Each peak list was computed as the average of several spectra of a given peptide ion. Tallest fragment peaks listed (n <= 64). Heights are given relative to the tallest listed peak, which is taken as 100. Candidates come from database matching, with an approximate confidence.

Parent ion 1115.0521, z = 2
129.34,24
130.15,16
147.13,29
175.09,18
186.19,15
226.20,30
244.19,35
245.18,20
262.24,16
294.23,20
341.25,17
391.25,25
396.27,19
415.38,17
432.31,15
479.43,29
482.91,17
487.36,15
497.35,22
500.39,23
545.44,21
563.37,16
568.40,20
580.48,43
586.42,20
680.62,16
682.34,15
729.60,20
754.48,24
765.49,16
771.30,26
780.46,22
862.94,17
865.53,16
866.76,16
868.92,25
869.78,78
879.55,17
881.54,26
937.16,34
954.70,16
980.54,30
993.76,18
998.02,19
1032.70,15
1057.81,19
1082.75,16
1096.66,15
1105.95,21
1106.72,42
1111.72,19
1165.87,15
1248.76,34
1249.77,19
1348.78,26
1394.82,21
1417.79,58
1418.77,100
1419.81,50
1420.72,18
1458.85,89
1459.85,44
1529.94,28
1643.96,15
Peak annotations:
| m/z | ion |
|---|---|
| 147.13 | y1 +K |
| 294.23 | y2 +F |
| 479.43 | y4 +GQ |
| 580.48 | y5 +T |
| 780.46 | y7 +AE |
| 881.54 | y8 +T |
| 980.54 | y9 +V |
| 1111.72 | y10 +M |
| 1248.76 | y11 +H |
| 1458.85 | y13 +PI |
| 1529.94 | y14 +A |
| 765.49 | y14(2+) |
| 1643.96 | y15 +N |
| 937.16 | y18(2+) +GTA |
| 993.76 | y19(2+) +L |
| 1057.81 | y21(2+) +GA |
| 244.19 | b3 +DGA |
| 586.42 | b7 |
| 771.30 | b9 +NA |
| 1348.78 | b14 |
| 129.34 | y1-H2O |
| 563.37 | y5-NH3 |
| 226.20 | b3-H2O |
| 396.27 | b5-H2O |
| 497.35 | b6-H2O |
| 568.40 | b7-H2O |
| 682.34 | b8-H2O |
| 754.48 | b9-NH3 |
| 487.36 | a6 |
| 1105.95 | parent-H2O(2+) |
| 1459.85 | y13 M+1 |
Plausible peptides:
1. DGALGTANAPIHMVTAETGQFK | 0.99
Mods: none
Formula: C96H153N27O32S
Monoisotopic mass: 2228.0896 Da
Bond coverage: 15 of 21
Residues the ladder does not order: G2-A3, G5-A7, P10-I11, A16-E17, G19-Q20

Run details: Sample from Zea mays. Tandem mass spectra were obtained by HCD. MS2 resolution: low (0.5 m/z tolerance).